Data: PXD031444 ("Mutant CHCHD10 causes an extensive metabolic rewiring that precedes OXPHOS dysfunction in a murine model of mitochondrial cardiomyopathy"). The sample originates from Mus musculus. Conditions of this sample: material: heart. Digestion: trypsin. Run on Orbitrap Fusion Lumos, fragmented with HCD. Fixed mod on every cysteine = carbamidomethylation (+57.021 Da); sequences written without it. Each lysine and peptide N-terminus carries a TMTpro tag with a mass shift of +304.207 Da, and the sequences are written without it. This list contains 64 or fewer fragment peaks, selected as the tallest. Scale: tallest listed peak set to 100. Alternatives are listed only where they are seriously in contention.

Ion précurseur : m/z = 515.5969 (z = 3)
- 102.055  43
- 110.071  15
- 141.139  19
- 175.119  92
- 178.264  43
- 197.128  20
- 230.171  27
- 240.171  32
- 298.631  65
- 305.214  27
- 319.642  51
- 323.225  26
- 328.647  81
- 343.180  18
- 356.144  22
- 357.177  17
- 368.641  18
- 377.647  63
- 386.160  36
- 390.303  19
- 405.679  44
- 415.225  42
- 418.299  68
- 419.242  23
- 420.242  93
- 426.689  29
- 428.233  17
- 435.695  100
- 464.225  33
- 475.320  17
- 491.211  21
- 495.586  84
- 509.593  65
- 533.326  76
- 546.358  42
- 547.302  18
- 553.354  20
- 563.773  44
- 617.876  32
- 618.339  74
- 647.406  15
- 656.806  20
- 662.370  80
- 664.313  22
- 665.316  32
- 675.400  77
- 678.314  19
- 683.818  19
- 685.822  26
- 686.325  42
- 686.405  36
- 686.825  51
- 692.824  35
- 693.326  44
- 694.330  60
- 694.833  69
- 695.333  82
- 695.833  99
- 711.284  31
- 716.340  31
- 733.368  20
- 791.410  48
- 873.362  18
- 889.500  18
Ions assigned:
y1 175.119
y3 419.242
y4 547.302
y5 618.339
y6(2+) 386.160
y7(2+) 435.695
b1 418.299
b2 546.358
b3 675.400
y6-NH3(2+) 377.647
y7-H2O(2+) 426.689
y8-H2O(2+) 491.211
a1 390.303
a3 647.406
parent-H2O(3+) 509.593
QEV internal 357.177
immonium E 102.055
cleaved tag 305.214
Assignment: IQEVDAQMLR with a calcium ion in place of two protons (+37.947 Da); the site is not settled
Probability correct: 90%
Other possibilities: nothing close
Protein match: Cytochrome b-c1 complex subunit 1, mitochondrial (Uqcrc1, Q9CZ13)
Position in protein: 433-442
Organism: Mus musculus